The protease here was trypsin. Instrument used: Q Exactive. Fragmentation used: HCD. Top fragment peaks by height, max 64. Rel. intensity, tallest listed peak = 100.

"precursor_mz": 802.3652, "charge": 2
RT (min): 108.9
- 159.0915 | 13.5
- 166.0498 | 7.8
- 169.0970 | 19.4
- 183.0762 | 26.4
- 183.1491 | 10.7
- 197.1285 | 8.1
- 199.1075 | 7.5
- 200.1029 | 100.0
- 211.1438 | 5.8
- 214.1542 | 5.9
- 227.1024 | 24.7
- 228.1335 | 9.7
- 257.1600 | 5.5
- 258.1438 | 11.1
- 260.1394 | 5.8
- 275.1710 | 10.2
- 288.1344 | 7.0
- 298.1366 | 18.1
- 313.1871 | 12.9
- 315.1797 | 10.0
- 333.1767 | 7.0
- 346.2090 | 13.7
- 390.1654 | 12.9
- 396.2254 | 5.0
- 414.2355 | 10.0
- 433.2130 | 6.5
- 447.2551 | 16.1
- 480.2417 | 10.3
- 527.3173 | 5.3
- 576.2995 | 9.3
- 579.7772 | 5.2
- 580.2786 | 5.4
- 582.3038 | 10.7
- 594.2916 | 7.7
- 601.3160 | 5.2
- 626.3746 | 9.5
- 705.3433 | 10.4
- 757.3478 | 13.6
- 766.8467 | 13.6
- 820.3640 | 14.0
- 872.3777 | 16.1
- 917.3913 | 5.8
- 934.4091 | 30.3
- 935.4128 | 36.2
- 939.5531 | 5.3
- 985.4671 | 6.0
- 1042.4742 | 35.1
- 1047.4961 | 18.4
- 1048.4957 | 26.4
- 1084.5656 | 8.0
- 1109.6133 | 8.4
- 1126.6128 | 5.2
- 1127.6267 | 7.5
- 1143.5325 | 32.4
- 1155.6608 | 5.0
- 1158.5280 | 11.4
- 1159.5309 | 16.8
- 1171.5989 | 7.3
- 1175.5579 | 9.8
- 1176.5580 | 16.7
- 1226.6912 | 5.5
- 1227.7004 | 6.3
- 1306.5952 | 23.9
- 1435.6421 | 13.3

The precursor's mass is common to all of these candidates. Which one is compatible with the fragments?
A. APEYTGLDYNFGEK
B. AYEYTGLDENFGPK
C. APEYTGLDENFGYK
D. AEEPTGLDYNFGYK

Option A: APEYTGLDYNFGEK. b and y ions that find a matching peak: 13 for A, 1 for B, 10 for C and 1 for D.

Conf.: 99%
Matched peaks:
ion	m/z
b2	169.10
y2-18	258.14
b3	298.14
y3	333.18
int(PEY)	390.17
y4	480.24
y5	594.29
y6	757.35
y13(2+)	766.85
y7	872.38
y8	985.47
y9	1042.47
y10	1143.53
y11	1306.60
y12	1435.64